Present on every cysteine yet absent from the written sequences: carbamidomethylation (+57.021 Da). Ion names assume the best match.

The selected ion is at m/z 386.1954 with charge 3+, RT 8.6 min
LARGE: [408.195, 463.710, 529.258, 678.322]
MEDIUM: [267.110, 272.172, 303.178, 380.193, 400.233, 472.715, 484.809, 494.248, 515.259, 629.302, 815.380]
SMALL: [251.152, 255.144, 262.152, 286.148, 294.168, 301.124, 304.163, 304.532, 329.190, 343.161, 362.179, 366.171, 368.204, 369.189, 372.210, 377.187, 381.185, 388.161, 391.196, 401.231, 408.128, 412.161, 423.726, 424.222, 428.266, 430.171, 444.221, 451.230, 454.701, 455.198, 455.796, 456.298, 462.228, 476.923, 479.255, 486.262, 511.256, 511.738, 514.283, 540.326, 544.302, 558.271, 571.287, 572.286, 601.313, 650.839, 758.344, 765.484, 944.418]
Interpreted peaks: 408.195 -> y6²⁺, 678.322 -> y5, 529.258 -> y8²⁺, 463.710 -> y7-H2O²⁺, 515.259 -> y4, 472.715 -> y7²⁺, 267.110 -> internal-EH, 272.172 -> y2, 815.380 -> y6, 380.193 -> precursor-H2O³⁺, 369.189 -> y3-NH3, 255.144 -> y2-NH3, 368.204 -> y3-H2O, 412.161 -> internal-EHY-H2O, 944.418 -> y7, 430.171 -> internal-EHY, 377.187 -> b6-H2O²⁺
Rank 1: VIEHYENPR 99%
Modifications: none
Formula: C51H77N15O16
Theoretical neutral mass: 1155.5673 Da
Precursor error: -2.5 ppm
Cleavages seen: 6 of 8
Protein match: Iron-sulfur cluster assembly scaffold protein IscU (iscU, Q1D2G5)
Protein positions: 7-15
Precursor neutral mass: 1155.564 Da
Order taken from the database: E6-N7, P8-R9

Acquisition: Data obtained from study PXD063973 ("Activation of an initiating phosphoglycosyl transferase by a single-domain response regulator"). The sample under study is from Myxococcus xanthus DK 1622. Sample conditions: strain: DK1622 background; material: cells. Proteolysis: trypsin. Fragmentation: HCD; instrument: Orbitrap Exploris 480.